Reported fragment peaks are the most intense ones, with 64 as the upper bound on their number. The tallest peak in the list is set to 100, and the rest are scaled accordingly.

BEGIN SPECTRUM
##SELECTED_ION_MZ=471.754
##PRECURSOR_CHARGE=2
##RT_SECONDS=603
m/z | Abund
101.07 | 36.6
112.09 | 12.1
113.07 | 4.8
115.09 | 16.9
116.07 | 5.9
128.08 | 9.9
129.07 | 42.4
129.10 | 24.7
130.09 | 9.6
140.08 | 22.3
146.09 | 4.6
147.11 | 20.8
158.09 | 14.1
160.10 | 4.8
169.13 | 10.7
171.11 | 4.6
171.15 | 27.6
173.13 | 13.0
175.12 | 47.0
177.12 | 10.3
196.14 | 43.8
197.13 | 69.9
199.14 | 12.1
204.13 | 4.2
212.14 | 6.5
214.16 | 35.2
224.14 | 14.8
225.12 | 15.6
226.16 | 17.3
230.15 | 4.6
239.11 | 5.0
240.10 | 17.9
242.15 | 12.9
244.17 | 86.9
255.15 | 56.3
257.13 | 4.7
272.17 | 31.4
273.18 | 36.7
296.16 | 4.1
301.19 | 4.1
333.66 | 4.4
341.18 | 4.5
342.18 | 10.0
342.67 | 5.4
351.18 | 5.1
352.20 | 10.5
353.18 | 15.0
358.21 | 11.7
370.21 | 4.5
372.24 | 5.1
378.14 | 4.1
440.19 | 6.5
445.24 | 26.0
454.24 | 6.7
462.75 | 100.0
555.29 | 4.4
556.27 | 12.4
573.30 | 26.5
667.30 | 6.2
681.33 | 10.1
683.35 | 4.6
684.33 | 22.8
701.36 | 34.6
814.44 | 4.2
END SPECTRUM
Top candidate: QIQQSNPK
ID confidence: 0.99
Mods: none
Molecular formula: C39H67N13O14
Theoretical neutral mass: 941.4930 Da
Share of listed intensity explained: 50%
Bond coverage: 7 of 7
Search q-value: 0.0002
From protein: T-complex protein 1 subunit epsilon (Bma-cct-5, A0A4E9F855)
Residues the ladder does not order: none
Labelled peaks: 101.07 a1; 129.10 y1-H2O; 130.09 y1-NH3; 147.11 y1; 214.16 a2; 224.14 b2-H2O; 225.12 b2-NH3; 226.16 y2-H2O; 242.15 b2; 244.17 y2; 257.13 internal QQ; 341.18 y3-NH3; 342.18 y6-H2O++; 342.67 y6-NH3++; 351.18 y6++; 352.20 b3-H2O; 353.18 b3-NH3; 358.21 y3; 370.21 b3; 445.24 y4; 462.75 prec-H2O++; 555.29 y5-H2O; 556.27 y5-NH3; 573.30 y5; 681.33 b6-H2O; 683.35 y6-H2O; 684.33 y6-NH3; 701.36 y6; 814.44 y7

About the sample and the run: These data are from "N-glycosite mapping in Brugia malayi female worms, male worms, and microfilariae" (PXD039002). The sample was prepared from Brugia malayi. Conditions of this sample: material: whole worms; time: adult male; treatment: PNGase F deglycosylation in 18O water; extract: total tryptic peptides (no enrichment). Digestion enzyme: trypsin. Acquisition instrument: Q Exactive.